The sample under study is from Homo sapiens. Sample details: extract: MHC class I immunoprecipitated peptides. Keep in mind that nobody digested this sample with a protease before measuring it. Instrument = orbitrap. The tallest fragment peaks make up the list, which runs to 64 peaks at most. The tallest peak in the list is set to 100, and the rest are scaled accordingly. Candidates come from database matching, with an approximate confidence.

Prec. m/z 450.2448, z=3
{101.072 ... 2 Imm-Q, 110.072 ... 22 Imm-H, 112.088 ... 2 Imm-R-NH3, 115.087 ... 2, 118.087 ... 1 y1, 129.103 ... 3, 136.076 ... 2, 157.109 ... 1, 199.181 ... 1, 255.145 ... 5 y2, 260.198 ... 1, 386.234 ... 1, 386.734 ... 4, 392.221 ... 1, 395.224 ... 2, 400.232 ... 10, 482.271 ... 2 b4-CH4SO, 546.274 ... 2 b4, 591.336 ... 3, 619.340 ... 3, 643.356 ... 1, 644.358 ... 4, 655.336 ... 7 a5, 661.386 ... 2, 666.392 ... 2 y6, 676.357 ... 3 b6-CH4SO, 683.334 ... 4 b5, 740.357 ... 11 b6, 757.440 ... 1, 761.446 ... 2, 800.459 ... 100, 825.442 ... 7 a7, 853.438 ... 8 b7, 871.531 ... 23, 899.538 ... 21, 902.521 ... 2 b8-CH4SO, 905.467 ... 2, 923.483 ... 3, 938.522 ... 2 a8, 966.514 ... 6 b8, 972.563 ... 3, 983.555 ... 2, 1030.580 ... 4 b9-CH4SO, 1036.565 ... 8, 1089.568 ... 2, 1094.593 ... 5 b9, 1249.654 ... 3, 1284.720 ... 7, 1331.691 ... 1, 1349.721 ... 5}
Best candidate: RLM(ox)EHGIIQHV [confident]
Modified residues: oxidation on M3 | Elemental formula: C58H97N19O16S | Calculated mass: 1347.7081 Da | Mass error: +3.3 ppm | Bond coverage: 7 of 10 | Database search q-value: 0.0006 | Measured neutral mass: 1347.713 Da